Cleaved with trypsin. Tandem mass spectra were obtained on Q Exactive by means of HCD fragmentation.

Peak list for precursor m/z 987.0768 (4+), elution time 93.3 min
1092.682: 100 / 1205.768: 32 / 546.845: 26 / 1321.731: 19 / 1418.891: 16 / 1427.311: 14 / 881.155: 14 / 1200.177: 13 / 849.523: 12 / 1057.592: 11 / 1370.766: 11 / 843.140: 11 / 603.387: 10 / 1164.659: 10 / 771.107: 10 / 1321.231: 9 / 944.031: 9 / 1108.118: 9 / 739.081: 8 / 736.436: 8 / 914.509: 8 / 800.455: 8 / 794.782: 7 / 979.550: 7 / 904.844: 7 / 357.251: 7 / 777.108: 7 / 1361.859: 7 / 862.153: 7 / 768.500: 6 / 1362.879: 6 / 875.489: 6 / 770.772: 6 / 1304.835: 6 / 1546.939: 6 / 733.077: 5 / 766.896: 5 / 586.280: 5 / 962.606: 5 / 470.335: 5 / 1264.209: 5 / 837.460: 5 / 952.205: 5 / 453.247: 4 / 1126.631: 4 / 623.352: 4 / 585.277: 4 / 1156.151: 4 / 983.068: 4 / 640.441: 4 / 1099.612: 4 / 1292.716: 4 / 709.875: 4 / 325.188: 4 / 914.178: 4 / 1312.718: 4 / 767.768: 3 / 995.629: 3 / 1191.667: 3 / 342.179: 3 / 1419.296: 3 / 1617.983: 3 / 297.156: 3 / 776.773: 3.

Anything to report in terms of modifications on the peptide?
No, none.

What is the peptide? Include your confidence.
HLQLAVRNDEELNKLLAGVTIAQGGVLPNIQAVLLPK - near certain

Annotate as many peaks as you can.
y(3): 357.251
y(4): 470.335
y(6): 640.441
y(7): 768.500
y(9): 995.629
y(10): 1092.682
y(10)++: 546.845
y(11): 1205.768
y(11)++: 603.387
y(12): 1304.835
y(13): 1361.859
y(14): 1418.891
y(15): 1546.939
y(16): 1617.983
b(12)++: 709.875
b(13)++: 766.896
b(16)++: 944.031
b(17)++: 979.550
b(19)++: 1057.592
b(20)++: 1108.118
b(20)+++: 739.081
b(21)++: 1164.659
b(21)+++: 776.773
b(22)++: 1200.177
b(22)+++: 800.455
b(23)++: 1264.209
b(23)+++: 843.140
b(24)++: 1292.716
b(24)+++: 862.153
b(25)++: 1321.231
b(25)+++: 881.155
b(26)++: 1370.766
b(26)+++: 914.178
b(27)++: 1427.311
b(20)-NH3++: 1099.612
b(21)-NH3++: 1156.151
b(22)-NH3++: 1191.667
b(25)-NH3++: 1312.718
internal-LPN: 325.188
internal-QGGV: 342.179
internal-PNIQ: 453.247
internal-PNIQAV: 623.352
b(21)+++ M+1: 777.108
b(26)+++ M+1: 914.509
b(25)++ M+1: 1321.731